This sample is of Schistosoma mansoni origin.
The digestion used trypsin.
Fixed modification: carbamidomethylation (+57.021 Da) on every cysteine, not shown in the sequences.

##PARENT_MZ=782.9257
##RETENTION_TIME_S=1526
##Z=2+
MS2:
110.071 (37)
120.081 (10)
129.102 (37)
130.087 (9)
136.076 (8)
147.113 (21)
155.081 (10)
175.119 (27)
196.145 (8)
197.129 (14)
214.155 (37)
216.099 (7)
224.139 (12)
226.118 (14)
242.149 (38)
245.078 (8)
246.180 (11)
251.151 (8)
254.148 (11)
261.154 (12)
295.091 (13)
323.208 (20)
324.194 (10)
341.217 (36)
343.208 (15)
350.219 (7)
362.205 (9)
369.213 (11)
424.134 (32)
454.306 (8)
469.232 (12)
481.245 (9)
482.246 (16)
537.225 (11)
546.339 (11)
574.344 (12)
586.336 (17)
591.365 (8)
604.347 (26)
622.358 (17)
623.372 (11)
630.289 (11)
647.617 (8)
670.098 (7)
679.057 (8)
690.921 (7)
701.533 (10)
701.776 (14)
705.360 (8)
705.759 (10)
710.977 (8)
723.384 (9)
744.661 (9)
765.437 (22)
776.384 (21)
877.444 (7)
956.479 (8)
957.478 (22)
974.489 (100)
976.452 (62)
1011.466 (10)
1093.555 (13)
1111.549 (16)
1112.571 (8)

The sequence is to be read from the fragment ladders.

Taking the precursor at m/z 782.9257 with its charge of 2+, we get a neutral mass of 1563.837 Da.

Reading from the C-terminal end, the y series starts at water plus a proton (19.018):
y1 147.113: +128.095 = K
y2 261.154: +114.041 = N
y3 362.205: +101.051 = T
y? 705.360: +343.155 = residues not identified by this step
y? 776.384: +71.024 = A
y? 877.444: +101.060 = T
y? 974.489: +97.045 = P
y? 1111.549: +137.060 = H
MH+ minus the last y ion: 453.30 = residues not identified by this step

b ladder from the N-terminus, baseline proton = 1.007:
b2 242.149: +241.142 = a mass that would fit L/I + Q
b3 341.217: +99.068 = V
b4 454.306: +113.089 = L/I
b5 591.365: +137.059 = H

From these steps alone: [241.142 Da]VLHPTA[343.155 Da]TNK. Leu and Ile weigh the same, so both are written L.

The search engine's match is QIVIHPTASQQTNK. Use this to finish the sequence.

241.142: QI, 241.143 by calculation
343.155: SQQ, 343.149 by calculation
Total: 1563.837 Da calculated, 1563.837 Da from the precursor.

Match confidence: 0.99
Matched peaks: 110.071 = immonium H, 129.102 = y1-H2O, 130.087 = y1-NH3, 147.113 = y1, 214.155 = a2, 216.099 = internal SQ, 224.139 = b2-H2O, 242.149 = b2, 251.151 = internal IH, 261.154 = y2, 323.208 = b3-H2O, 324.194 = b3-NH3, 341.217 = b3, 350.219 = internal VIH, 362.205 = y3, 454.306 = b4, 574.344 = b5-NH3, 591.365 = b5, 705.360 = y6, 776.384 = y7, 877.444 = y8, 956.479 = y9-H2O, 957.478 = y9-NH3, 974.489 = y9, 1093.555 = y10-H2O, 1111.549 = y10